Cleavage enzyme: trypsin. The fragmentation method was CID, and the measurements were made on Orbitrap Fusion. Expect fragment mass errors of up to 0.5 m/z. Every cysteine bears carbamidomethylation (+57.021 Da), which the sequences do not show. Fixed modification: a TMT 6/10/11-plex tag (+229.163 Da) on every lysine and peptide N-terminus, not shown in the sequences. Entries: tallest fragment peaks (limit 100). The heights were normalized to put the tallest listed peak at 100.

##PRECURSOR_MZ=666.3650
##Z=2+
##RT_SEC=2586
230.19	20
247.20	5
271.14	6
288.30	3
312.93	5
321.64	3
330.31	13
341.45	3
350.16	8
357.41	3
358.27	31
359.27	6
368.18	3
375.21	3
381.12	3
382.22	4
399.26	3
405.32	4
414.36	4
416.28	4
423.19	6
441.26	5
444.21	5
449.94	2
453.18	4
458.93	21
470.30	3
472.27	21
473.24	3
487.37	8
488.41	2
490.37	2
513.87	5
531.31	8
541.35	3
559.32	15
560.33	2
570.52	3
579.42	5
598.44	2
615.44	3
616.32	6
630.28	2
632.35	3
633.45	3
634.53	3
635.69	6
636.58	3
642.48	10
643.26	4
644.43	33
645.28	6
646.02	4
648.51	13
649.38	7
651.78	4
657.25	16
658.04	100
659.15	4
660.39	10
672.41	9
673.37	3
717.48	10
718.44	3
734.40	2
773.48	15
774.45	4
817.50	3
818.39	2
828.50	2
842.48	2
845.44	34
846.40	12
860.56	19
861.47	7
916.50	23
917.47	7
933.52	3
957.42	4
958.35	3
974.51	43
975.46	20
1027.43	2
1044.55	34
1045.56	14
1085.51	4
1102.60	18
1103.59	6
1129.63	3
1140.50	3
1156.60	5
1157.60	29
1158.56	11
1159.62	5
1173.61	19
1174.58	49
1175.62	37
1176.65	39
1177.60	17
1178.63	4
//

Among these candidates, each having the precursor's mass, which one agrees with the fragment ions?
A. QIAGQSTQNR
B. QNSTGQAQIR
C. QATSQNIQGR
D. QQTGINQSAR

The answer is B. The counts of b and y ions that match are 5 for A, 17 for B, 5 for C and 7 for D.

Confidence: 0.99
Ions assigned: 288.30 -> y(2) | 330.31 -> a(1) | 358.27 -> b(1) | 359.27 -> b(1) isotope | 399.26 -> y(3)-NH3 | 416.28 -> y(3) | 444.21 -> a(2) | 470.30 -> y(4)-NH3 | 472.27 -> b(2) | 473.24 -> b(2) isotope | 487.37 -> y(4) | 488.41 -> y(4) isotope | 531.31 -> a(3) | 541.35 -> b(3)-H2O | 559.32 -> b(3) | 560.33 -> b(3) isotope | 615.44 -> y(5) | 632.35 -> a(4) | 642.48 -> b(4)-H2O | 657.25 -> precursor-H2O++ | 660.39 -> b(4) | 672.41 -> y(6) | 673.37 -> y(6) isotope | 717.48 -> b(5) | 718.44 -> b(5) isotope | 773.48 -> y(7) | 774.45 -> y(7) isotope | 817.50 -> a(6) | 828.50 -> b(6)-NH3 | 842.48 -> y(8)-H2O | 845.44 -> b(6) | 846.40 -> b(6) isotope | 860.56 -> y(8) | 861.47 -> y(8) isotope | 916.50 -> b(7) | 917.47 -> b(7) isotope | 974.51 -> y(9) | 975.46 -> y(9) isotope | 1027.43 -> b(8)-NH3 | 1044.55 -> b(8) | 1045.56 -> b(8) isotope | 1129.63 -> a(9) | 1157.60 -> b(9) | 1158.56 -> b(9) isotope